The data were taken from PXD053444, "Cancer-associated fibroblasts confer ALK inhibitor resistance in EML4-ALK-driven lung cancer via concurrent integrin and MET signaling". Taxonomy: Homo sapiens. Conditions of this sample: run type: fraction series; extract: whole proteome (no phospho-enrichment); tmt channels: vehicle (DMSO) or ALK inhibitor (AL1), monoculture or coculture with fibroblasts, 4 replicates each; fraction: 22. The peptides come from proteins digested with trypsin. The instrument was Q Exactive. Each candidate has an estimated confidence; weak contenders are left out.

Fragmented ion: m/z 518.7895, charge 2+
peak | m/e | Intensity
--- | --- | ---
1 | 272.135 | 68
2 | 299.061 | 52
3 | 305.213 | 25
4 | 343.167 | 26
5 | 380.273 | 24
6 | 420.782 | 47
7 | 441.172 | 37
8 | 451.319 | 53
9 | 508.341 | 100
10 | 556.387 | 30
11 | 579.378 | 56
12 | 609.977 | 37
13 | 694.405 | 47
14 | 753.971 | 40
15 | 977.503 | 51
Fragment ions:
  451.319 y1 +K[TMTpro]
  508.341 y2 +G
  694.405 y4 +EG
  343.167 b3 +[Acetyl]-SGR
  305.213 intact tag
Sequences that fit: {"[Acetyl]-SGREGGK[TMTpro]": "95%"}
Chemical formula: C36[13C]7H74N12[15N]2O15
Mass error: +1.0 ppm
Explained intensity: 36%
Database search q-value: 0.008
Protein: Translation machinery-associated protein 7 (TMA7, Q9Y2S6)
Order not shown by the fragments: S1-R3, E4-G5